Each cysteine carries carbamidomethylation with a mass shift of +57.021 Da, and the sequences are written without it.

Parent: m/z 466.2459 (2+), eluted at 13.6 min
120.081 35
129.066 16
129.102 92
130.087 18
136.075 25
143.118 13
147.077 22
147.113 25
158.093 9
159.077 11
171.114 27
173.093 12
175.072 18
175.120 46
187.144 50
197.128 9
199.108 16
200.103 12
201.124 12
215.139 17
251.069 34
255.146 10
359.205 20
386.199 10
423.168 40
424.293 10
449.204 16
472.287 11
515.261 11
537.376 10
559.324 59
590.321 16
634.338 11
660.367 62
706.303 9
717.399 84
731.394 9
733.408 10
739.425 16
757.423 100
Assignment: SSPTSLSPR (confident, 99%)
Mods: none; Molecular formula: C38H66N12O15; Calculated mass: 930.4771 Da; Share of listed intensity explained: 35%; Backbone bonds with an ion: 6 of 8; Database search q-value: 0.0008; From protein: PDZ and LIM domain protein 2 (PDLIM2, Q96JY6); Location: 123-131; Cleavage: one end was not made by the enzyme
Peak assignments: y1 +R (175.12); y3 +SP (359.21); y4 +L (472.29); y5 +S (559.32); y6 +T (660.37); y7 +P (757.42); b2 +SS (175.07); y1-NH3 (158.09); y2-NH3 (255.15); a2 (147.08)

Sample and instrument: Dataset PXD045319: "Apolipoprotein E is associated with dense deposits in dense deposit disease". The sample material stems from Homo sapiens. Peptides were produced with trypsin as the protease.